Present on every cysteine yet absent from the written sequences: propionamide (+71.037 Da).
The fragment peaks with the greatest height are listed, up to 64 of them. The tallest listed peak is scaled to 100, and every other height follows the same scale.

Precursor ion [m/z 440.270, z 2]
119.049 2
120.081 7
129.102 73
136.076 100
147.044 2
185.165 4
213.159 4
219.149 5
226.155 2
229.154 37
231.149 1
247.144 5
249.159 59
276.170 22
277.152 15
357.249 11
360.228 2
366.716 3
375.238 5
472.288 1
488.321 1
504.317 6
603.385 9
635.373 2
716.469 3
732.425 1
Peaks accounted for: 229.154: y2 | 357.249: y3 | 504.317: y4 | 603.385: y5 | 716.469: y6 | 277.152: b2 | 249.159: a2 | 185.165: internal LV-CO | 213.159: internal LV | 219.149: internal VF-CO | 226.155: internal KP | 247.144: internal VF | 276.170: internal FK | 360.228: internal LVF | 375.238: internal VFK | 472.288: internal VFKP | 488.321: internal LVFK | 120.081: imm. F | 136.076: imm. Y
Candidate: YLVFKPL
Estimated confidence: firm, 99%
Chemical formula: C46H70N8O9
Cleavages seen: 5 of 6
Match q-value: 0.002
Specificity: one end was not made by the enzyme

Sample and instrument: The peptides result from digestion with trypsin. The instrument was Orbitrap Exploris 240, and the fragmentation method was HCD.